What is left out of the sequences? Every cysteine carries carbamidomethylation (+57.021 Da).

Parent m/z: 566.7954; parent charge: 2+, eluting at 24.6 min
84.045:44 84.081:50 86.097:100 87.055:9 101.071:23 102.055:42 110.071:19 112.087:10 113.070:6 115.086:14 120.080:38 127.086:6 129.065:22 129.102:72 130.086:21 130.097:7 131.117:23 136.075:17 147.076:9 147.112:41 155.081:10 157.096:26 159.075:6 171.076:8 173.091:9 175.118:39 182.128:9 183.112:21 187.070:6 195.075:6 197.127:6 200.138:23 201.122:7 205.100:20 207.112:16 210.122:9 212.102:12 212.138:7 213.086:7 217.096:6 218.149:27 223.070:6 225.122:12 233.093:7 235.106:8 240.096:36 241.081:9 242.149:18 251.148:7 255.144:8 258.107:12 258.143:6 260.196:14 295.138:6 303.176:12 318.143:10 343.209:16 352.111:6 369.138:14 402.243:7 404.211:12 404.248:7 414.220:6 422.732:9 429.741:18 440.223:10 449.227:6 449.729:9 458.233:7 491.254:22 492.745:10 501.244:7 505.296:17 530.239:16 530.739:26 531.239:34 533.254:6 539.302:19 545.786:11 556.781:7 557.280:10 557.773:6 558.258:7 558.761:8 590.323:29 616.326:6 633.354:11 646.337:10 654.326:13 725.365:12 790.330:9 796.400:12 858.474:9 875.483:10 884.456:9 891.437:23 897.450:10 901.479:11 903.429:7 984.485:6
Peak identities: [(147.112, "y1+ +K"), (218.149, "y2+ +A"), (404.248, "y4+ +SV"), (505.296, "y5+ +T"), (633.354, "y6+ +Q"), (875.483, "y8+ +EL"), (258.107, "b2+ +EQ"), (129.102, "y1-H2O+"), (130.086, "y1-NH3+"), (200.138, "y2-H2O+"), (201.122, "y2-NH3+"), (616.326, "y6-NH3+"), (240.096, "b2-H2O+"), (241.081, "b2-NH3+"), (369.138, "b3-H2O+"), (102.055, "a1+"), (258.143, "int. SVA"), (84.045, "imm(E-H2O)"), (84.081, "imm(K-NH3)"), (86.097, "imm(L/I)"), (101.071, "imm(Q)")]
ID: EQELQTSVAK [99%]
PTMs: none
Calculated monoisotopic mass: 1131.5772 Da
Mass error: -0.8 ppm
Cleavages seen: 6 of 9
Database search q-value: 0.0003
Protein match: Structural maintenance of chromosomes protein 6 (si:dkey-119f1.1, A0A671XCE4)
Residues: 845-854
Taxon: Sparus aurata

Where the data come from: Organism of origin: Sparus aurata. Sample conditions: material: skin mucus; treatment: hypoxia. Protease for the digest: trypsin. Mass spectrometer used: Q Exactive.